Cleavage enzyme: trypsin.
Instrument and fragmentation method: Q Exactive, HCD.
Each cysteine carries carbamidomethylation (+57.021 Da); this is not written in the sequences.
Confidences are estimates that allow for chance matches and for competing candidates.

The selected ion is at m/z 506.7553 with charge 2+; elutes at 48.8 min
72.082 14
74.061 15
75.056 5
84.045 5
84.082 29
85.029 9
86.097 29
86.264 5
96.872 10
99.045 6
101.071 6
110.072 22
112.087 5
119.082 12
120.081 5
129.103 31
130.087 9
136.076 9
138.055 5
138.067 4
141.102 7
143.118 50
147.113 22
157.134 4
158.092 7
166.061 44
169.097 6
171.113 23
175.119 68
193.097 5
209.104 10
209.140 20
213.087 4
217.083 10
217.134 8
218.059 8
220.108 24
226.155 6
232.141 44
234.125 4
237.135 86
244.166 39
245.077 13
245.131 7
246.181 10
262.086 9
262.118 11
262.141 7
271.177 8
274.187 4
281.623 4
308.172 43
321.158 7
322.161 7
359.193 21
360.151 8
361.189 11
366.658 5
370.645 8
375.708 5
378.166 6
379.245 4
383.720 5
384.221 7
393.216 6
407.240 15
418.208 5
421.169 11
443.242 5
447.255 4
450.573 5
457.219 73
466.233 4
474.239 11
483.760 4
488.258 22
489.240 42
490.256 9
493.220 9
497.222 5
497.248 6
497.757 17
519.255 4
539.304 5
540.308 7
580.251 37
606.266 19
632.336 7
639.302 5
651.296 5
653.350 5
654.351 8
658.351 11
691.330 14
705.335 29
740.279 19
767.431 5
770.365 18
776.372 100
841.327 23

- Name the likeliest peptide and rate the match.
  * VHAVVCDGR (99%)

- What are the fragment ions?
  [(175.119, "y1"), (232.141, "y2"), (606.266, "y5"), (705.335, "y6"), (776.372, "y7"), (457.219, "y8++"), (237.135, "b2"), (308.172, "b3"), (407.240, "b4"), (158.092, "y1-NH3"), (209.140, "a2"), (379.245, "a4"), (72.082, "imm(V)"), (110.072, "imm(H)"), (112.087, "imm(R-NH3)")]